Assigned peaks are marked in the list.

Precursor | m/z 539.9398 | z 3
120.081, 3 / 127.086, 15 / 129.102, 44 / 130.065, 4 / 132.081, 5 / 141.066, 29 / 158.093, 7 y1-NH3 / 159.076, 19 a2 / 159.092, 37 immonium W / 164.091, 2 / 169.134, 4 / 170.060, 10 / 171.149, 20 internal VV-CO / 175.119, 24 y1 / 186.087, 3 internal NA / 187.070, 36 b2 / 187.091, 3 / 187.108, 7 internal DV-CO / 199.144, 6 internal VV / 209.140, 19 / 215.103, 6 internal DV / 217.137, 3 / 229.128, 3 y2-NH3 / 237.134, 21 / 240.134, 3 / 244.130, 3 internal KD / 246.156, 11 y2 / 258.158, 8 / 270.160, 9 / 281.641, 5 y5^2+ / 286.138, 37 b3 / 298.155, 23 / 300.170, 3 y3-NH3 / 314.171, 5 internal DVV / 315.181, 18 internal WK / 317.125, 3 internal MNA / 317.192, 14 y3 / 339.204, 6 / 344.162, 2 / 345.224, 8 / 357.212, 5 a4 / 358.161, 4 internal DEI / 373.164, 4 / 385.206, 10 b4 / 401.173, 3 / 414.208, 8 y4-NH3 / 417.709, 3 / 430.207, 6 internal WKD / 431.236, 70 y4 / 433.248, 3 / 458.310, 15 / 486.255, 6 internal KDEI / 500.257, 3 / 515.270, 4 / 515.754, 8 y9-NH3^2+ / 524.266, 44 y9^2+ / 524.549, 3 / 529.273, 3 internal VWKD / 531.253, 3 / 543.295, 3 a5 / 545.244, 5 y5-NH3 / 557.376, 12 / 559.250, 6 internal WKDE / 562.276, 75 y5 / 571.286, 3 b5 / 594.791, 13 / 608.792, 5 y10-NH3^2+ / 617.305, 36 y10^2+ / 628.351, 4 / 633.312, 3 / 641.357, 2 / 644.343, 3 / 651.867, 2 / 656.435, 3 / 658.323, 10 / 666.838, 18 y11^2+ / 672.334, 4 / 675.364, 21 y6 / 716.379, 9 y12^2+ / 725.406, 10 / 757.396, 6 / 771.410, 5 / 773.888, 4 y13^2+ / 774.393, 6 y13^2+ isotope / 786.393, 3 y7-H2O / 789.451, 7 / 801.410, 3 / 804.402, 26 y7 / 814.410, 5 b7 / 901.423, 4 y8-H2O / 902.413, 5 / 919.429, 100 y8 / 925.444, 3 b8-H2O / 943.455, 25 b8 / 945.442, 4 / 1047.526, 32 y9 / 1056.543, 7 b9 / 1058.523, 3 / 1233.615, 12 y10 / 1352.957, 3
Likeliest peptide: ADVVWKDEIMNAAR (99%)
PTMs: none
Monoisotopic mass: 1616.7981 Da
Precursor mass error: -0.3 ppm
Cleavages seen: 13 of 13
Organism: Dicentrarchus labrax
Order not fixed by the main ion series: none

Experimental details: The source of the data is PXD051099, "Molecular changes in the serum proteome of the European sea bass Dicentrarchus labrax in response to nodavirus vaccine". This sample is of Dicentrarchus labrax origin. Sample details: material: blood serum. Digest: trypsin. Recorded on Orbitrap Exploris 480.